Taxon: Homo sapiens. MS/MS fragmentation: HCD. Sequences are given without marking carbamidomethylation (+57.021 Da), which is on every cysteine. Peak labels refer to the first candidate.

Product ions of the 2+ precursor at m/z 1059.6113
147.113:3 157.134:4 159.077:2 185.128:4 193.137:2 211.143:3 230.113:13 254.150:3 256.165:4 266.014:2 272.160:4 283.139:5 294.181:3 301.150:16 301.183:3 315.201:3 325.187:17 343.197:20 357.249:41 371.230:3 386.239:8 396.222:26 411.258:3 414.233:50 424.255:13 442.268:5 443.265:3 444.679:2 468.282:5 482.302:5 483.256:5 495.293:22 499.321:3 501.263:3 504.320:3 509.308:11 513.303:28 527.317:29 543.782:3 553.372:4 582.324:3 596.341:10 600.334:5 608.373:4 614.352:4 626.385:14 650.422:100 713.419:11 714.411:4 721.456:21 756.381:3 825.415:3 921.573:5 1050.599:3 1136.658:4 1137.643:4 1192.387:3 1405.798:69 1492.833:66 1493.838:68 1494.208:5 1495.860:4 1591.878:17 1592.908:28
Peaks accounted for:
  147.11 y1
  357.25 y3
  553.37 y5
  650.42 y6
  721.46 y7
  921.57 y9
  1136.66 y11
  1405.80 y14
  1492.83 y15
  185.13 b2
  272.16 b3
  343.20 b4
  414.23 b5
  527.32 b6
  626.39 b7
  713.42 b8
  254.15 b3-H2O
  325.19 b4-H2O
  396.22 b5-H2O
  509.31 b6-H2O
  608.37 b7-H2O
  157.13 a2
  315.20 a4
  386.24 a5
  499.32 a6
  1050.60 parent-H2O 2+
  159.08 internal SA
  211.14 internal PL
  230.11 internal SAA
  256.17 internal AAL
  294.18 internal PPV
  371.23 internal ALVS
  504.32 internal PPVPL
  1493.84 y15 iso1
Likeliest peptide: AISAALVSPATSQSIAPPVPLK (near certain, 99%)
PTMs: none
Theoretical neutral mass: 2117.2096 Da
Precursor mass error: -0.7 ppm
Explained intensity: 74%
Bonds covered: 14 of 21
Source protein: Mitotic checkpoint serine/threonine-protein kinase BUB1 (BUB1, O43683)
Observed mass: 2117.208 Da